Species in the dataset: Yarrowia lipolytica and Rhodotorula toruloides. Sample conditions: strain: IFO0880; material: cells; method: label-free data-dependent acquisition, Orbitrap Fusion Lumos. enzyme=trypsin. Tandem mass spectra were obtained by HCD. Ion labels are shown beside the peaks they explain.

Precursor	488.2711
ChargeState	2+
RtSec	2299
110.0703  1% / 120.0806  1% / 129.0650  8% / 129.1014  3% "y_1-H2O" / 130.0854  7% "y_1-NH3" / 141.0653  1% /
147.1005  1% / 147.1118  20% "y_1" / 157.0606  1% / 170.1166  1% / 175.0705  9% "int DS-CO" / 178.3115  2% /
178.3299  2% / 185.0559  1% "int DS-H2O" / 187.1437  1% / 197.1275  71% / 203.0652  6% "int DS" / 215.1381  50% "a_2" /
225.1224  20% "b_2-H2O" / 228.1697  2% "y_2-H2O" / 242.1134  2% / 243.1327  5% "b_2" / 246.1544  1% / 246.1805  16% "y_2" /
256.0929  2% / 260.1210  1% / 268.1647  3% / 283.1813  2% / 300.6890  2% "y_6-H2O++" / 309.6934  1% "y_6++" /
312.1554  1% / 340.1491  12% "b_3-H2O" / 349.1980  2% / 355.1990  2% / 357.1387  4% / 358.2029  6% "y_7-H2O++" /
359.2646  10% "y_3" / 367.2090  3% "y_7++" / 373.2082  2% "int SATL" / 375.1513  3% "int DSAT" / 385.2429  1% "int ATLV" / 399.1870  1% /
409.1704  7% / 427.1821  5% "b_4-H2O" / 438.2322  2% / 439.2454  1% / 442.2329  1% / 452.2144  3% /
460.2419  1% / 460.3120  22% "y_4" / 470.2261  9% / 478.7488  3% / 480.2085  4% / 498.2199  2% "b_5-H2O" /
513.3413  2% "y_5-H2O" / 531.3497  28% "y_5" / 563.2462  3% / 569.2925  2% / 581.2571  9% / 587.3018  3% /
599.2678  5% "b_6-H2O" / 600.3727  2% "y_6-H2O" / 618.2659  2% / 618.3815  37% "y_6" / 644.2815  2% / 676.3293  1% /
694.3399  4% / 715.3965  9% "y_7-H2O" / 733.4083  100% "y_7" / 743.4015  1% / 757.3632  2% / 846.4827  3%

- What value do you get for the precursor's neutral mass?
  974.528 Da, obtained as 2 × (m/z − 1.00728).

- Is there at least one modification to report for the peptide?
  None to report.

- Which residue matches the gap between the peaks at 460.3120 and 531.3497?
  They sit 71.0377 apart, and that matches alanine (A) (residue mass 71.0371).

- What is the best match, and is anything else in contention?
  {"EIDSATLVK": "99%"}

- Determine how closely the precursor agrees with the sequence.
  m/z calculated: 488.2715. Resulting error: -0.8 ppm.

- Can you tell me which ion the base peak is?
  That's y_7 at m/z 733.4083, in other words the last 7 residues (DSATLVK), charge 1+.

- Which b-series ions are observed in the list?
  b2.